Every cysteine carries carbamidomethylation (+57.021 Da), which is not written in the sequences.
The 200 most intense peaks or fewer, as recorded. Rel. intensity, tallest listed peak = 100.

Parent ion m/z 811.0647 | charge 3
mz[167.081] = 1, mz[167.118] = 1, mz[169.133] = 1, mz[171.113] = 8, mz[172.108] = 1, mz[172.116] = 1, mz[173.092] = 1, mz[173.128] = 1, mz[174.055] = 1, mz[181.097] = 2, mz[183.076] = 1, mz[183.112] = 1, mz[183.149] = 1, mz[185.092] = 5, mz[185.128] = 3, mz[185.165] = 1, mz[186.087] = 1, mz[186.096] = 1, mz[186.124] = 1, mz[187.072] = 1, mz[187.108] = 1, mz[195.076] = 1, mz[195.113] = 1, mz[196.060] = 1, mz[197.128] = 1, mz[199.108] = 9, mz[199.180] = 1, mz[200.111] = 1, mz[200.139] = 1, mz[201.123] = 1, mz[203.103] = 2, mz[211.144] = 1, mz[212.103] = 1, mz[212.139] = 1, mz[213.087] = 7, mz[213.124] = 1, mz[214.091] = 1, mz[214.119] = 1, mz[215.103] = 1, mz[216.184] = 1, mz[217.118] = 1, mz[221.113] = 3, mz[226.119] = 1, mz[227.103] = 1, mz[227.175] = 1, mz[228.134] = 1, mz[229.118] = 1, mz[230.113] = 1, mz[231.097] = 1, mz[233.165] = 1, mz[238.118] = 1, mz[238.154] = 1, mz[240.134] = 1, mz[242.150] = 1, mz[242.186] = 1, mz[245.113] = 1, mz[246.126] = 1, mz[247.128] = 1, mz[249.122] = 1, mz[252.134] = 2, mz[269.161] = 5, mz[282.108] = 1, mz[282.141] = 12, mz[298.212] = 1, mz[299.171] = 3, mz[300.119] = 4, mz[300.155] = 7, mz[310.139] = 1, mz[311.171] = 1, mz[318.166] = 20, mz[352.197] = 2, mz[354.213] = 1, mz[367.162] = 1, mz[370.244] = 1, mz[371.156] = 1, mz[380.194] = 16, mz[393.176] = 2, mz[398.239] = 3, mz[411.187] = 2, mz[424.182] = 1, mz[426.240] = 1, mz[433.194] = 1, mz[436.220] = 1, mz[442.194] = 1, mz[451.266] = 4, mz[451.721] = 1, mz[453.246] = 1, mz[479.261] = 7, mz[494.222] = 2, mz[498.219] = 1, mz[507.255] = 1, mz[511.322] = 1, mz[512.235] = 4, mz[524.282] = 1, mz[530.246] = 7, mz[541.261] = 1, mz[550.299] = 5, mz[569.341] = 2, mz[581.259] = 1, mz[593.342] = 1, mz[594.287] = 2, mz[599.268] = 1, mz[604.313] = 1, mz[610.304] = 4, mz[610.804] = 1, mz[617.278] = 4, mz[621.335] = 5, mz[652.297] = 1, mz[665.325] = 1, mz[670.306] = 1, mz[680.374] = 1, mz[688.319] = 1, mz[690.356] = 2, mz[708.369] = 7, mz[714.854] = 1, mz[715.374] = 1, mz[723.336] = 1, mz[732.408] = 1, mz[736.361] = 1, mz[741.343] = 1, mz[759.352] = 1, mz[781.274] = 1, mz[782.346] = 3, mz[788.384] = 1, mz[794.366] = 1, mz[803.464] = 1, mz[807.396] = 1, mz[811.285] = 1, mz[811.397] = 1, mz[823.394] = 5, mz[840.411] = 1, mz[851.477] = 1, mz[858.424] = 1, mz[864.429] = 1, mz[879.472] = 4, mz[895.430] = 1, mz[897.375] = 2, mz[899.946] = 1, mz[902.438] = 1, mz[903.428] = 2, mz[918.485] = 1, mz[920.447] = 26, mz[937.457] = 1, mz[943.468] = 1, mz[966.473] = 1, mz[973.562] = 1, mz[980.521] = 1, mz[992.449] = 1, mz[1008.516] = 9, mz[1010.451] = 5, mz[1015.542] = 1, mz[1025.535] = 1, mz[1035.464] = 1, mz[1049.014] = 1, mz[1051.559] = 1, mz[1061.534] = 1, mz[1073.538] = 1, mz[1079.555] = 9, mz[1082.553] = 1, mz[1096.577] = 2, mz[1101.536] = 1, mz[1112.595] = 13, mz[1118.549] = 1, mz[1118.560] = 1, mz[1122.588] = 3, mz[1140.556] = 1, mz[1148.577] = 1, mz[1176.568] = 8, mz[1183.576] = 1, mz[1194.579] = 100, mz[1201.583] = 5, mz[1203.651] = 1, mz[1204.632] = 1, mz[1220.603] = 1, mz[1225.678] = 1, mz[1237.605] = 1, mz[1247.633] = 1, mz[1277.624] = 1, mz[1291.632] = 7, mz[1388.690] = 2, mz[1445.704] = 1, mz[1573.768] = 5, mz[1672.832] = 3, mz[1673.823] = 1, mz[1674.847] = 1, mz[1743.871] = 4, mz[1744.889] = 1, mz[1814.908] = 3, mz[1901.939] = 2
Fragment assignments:
mz,ion
167.081,internal-SP-H2O
167.118,b2-H2O
171.113,internal-VA
172.116,internal-VA iso1
181.097,internal-PT-H2O
185.092,internal-SP
185.128,b2
186.087,internal-GQ
187.072,internal-AD
195.113,internal-PP
199.108,internal-PT
199.180,internal-LL-CO
200.111,internal-PT iso1
200.139,internal-QV-CO
201.123,internal-LD-CO
203.103,y2-H2O
212.103,internal-AAS-H2O
213.087,internal-DP
214.091,internal-DP iso1
221.113,y2
227.175,internal-LL
228.134,internal-QV
229.118,internal-LD
230.113,internal-AAS
242.150,internal-VAA
252.134,internal-PPG
282.108,internal-SPD-H2O
298.212,b3
299.171,internal-QVA
300.119,internal-SPD
300.155,y3-H2O
310.139,internal-DPP
318.166,y3
367.162,internal-DPPG
371.156,internal-ASPD
380.194,internal-PPGQ
411.187,internal-PDPT
433.194,y4
453.246,internal-PGQVA
479.261,internal-PPGQV
512.235,y5-H2O
524.282,internal-PGQVAA
530.246,y5
550.299,internal-PPGQVA
569.341,b5
599.268,y6-H2O
617.278,y6
670.306,y7-H2O
688.319,y7
715.374,b6-NH3
732.408,b6
741.343,y8-H2O
759.352,y8
840.411,y9-H2O
851.477,a7
858.424,y9
879.472,b7
980.521,a8
1008.516,b8
1051.559,a9
1061.534,b9-H2O
1079.555,b9
1140.556,y12
1176.568,b10-H2O
1194.579,b10
1237.605,y13
1291.632,b11
1388.690,b12
1445.704,b13
1573.768,b14
1672.832,b15
1673.823,b15 iso1
1743.871,b16
1744.889,b16 iso1
1814.908,b17
1901.939,b18
Candidates, best first:
#1 ALLDRYFEADPPGQVAASPDPTT (confidence 99%)
Chemical formula: C108H163N27O37; Monoisotopic mass: 2430.1703 Da; Mass error: +0.8 ppm; Share of listed intensity explained: 66%; Source protein: 5-hydroxymethyl-dUMP N-hydrolase (DNPH1, O43598); Position in protein: 152-174; Species: Homo sapiens; Measured neutral mass: 2430.172 Da; Order not shown by the fragments: A1-L2, D4-R5

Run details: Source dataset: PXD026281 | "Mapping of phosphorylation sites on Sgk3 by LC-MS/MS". The sample originates from Homo sapiens. Recorded for this sample: strain: HEK 293T cells (expression host); material: purified recombinant Sgk3 protein; extract: GluC digest. Enzyme used for proteolysis: Glu-C. Mass spectrometer: Q Exactive. The software merged each recognised isotope cluster into one peak at charge 1.